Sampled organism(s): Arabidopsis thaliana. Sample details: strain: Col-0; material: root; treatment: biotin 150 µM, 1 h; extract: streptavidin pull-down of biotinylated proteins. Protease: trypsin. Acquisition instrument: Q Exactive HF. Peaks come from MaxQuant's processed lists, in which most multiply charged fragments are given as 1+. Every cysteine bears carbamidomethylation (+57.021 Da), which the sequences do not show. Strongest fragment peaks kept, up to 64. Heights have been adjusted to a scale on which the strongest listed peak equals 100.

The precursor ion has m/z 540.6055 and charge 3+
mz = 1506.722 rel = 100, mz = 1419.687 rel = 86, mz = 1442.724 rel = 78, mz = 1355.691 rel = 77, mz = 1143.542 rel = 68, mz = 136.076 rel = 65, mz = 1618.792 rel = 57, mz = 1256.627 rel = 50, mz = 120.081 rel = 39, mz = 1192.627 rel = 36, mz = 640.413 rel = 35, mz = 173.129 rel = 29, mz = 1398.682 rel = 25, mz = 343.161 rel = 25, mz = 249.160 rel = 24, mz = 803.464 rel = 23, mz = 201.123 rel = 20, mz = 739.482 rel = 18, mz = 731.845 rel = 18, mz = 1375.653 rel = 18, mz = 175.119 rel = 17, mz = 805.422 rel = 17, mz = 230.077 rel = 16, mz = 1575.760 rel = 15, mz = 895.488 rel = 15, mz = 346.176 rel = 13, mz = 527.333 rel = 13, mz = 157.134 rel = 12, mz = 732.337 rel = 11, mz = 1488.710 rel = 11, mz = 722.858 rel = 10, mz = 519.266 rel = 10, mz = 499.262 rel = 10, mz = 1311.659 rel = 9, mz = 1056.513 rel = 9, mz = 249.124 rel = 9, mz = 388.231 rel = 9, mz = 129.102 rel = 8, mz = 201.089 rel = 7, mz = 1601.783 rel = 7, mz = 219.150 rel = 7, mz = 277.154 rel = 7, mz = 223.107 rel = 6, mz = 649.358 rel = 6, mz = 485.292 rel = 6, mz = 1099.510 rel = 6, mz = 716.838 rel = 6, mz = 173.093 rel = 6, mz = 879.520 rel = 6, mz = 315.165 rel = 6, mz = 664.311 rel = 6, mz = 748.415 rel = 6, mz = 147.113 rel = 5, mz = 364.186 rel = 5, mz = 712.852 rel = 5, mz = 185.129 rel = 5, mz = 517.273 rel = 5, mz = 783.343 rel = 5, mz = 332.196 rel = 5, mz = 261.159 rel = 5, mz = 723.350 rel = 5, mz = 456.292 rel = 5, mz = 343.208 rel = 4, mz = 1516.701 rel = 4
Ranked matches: no confident match
Measured neutral mass: 1618.795 Da